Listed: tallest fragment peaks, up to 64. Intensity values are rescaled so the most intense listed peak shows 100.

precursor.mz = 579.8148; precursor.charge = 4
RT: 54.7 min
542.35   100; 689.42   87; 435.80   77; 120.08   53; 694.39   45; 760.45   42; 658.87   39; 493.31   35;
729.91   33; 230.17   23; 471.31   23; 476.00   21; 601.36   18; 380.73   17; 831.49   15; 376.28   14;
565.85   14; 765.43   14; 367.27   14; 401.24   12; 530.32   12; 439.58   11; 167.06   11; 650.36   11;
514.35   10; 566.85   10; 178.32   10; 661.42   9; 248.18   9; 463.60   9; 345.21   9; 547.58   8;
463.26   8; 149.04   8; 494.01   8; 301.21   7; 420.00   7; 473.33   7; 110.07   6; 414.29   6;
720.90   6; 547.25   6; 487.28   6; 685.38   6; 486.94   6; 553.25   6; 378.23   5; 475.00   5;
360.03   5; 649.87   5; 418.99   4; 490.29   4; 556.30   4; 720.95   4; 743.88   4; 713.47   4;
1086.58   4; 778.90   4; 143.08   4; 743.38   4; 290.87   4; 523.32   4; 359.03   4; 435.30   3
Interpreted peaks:
376.28 → y1
367.27 → y2(2+)
435.80 → y3(2+)
290.87 → y3(3+)
493.31 → y4(2+)
566.85 → y5(2+)
378.23 → y5(3+)
743.38 → y8(2+)
778.90 → y9(2+)
301.21 → b1
414.29 → b2
471.31 → b3
542.35 → b4
689.42 → b5
760.45 → b6
831.49 → b7
601.36 → y6-H3PO4(2+)
658.87 → y7-H3PO4(2+)
694.39 → y8-H3PO4(2+)
729.91 → y9-H3PO4(2+)
765.43 → y10-H3PO4(2+)
1086.58 → b10-H3PO4
514.35 → a4
661.42 → a5
143.08 → internal AA
110.07 → H immonium
120.08 → F immonium
230.17 → intact tag
743.88 → y8(2+) isotope
Proposed sequence: [TMT6plex]-AIGAFAAADS[Phospho]FDHK[TMT6plex]K[TMT6plex] (near certain, 99%)
Elemental formula: C94[13C]12H166N22[15N]3O30P; Monoisotopic mass: 2315.2284 Da; Error: +0.7 ppm; Source protein: Parvalbumin alpha (Pvalb, P32848); Position in protein: 15-29; Species: Mus musculus

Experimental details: Source species: Mus musculus. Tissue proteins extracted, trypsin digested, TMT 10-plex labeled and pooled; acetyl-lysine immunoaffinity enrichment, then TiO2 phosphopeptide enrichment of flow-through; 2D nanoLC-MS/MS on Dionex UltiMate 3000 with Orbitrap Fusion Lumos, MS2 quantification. Proteolytic enzyme: trypsin. Recorded on Orbitrap Fusion Lumos.